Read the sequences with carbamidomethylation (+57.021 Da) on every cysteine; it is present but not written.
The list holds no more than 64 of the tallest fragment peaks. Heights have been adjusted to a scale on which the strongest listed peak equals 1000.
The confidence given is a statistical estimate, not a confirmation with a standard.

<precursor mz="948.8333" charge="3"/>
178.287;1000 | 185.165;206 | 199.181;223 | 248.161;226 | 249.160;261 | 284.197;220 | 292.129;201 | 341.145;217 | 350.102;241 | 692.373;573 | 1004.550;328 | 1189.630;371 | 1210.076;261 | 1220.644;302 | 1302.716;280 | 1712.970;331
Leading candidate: LYQPQDATTNPSLILNAAQIPEYRK, probability 90%
Modified residues: none
Organism: Escherichia coli
Identified fragments:
* 249.160 = a2
* 292.129 = int YQ
* 341.145 = int PQD
* 692.373 = y5
* 1004.550 = y8
* 1189.630 = y10
* 1220.644 = y22(2+)
* 1302.716 = y11
* 1712.970 = y15

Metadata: The specimen is from Escherichia coli. Conditions of this sample: run type: fraction series; strain: K12; material: affinity pull-down eluate from cell lysate; genotype: SPA-tagged yacL; treatment: anti-FLAG pull-down, bait YacL; extract: sulfo-SDA crosslinked tryptic peptides, peptide size exclusion fraction; fraction: SEC fraction 07. The digest was prepared with trypsin. The mass spectrometer was Orbitrap Fusion Lumos.